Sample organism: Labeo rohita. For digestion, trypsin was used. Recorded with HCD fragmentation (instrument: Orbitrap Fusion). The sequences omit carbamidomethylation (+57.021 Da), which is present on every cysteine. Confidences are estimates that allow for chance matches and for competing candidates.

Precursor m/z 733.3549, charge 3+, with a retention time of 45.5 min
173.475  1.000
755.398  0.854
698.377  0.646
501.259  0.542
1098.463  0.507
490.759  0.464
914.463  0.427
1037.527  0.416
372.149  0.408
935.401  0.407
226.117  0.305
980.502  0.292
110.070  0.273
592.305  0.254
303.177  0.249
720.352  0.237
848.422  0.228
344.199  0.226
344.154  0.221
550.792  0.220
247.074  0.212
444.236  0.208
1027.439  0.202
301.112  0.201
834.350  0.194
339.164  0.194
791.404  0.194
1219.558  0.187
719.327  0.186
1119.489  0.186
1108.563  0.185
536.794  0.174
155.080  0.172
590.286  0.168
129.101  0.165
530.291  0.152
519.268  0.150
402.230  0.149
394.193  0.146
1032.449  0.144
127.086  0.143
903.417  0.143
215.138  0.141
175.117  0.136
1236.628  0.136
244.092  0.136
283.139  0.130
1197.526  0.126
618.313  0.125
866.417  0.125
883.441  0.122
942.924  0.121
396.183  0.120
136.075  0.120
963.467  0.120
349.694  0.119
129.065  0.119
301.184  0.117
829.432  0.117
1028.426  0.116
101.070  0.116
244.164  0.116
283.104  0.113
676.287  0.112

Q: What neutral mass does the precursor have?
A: In daltons, 2197.043, from (m/z − 1.00728) × 3.

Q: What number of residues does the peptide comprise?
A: The peptide is 19 residues long.

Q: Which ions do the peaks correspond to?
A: {"immonium Q": 101.070, "immonium H": 110.070, "immonium Y": 136.075, "y1": 175.117, "b2": 215.138, "y2": 303.177, "b8²⁺": 444.236, "b9²⁺": 501.259, "b10²⁺": 550.792, "y5": 590.286, "y6": 719.327, "y7": 834.350, "y8": 935.401, "y16²⁺": 942.924, "y9": 1098.463, "y10": 1197.526}

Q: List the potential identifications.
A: LTVHLGEHNVYTDEGTEQR
P(correct): 0.99

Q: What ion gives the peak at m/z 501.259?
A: m/z 501.259 is identified as b9²⁺, representing the first 9 residues (LTVHLGEHN), charge 2+.

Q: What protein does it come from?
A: trypsin (ROHU_037367, A0A498LY31), residues 2719 to 2737.